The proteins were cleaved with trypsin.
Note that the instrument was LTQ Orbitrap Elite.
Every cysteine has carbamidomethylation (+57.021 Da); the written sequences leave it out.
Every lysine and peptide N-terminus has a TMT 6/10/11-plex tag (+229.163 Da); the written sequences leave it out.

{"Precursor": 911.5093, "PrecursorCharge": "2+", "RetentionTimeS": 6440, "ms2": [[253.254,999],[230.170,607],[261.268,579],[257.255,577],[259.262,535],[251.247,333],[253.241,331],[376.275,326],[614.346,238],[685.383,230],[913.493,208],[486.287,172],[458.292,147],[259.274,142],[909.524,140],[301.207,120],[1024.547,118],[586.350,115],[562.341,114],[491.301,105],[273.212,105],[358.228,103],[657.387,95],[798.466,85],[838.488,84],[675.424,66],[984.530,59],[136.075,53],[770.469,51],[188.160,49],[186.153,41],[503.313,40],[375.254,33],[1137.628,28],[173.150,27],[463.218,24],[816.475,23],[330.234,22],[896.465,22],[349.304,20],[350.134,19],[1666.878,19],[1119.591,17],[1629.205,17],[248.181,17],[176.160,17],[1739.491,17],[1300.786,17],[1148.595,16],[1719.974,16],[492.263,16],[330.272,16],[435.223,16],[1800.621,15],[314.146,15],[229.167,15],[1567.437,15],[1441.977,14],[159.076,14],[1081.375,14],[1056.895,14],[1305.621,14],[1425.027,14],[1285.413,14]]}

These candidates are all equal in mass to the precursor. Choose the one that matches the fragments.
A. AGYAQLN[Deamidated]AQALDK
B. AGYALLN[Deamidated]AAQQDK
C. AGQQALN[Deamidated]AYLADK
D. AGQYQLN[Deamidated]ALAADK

C
Matched b and y ions by option: 5 for A, 4 for B, 16 for C and 6 for D.

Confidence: 99%
Assigned peaks: y1+ = 376.28 | y2+ = 491.30 | y3+ = 562.34 | y4+ = 675.42 | y5+ = 838.49 | y6+ = 909.52 | y7+ = 1024.55 | y8+ = 1137.63 | b1+ = 301.21 | b2+ = 358.23 | b3+ = 486.29 | b4+ = 614.35 | b5+ = 685.38 | b6+ = 798.47 | b7+ = 913.49 | b8+ = 984.53 | b7-NH3+ = 896.47 | a1+ = 273.21 | a2+ = 330.23 | a3+ = 458.29 | a4+ = 586.35 | a5+ = 657.39 | a6+ = 770.47 | int GQQ = 314.15 | int N[Deamidated]AY = 350.13 | int LN[Deamidated]AY = 463.22 | imm(Y) = 136.08 | whole tag = 230.17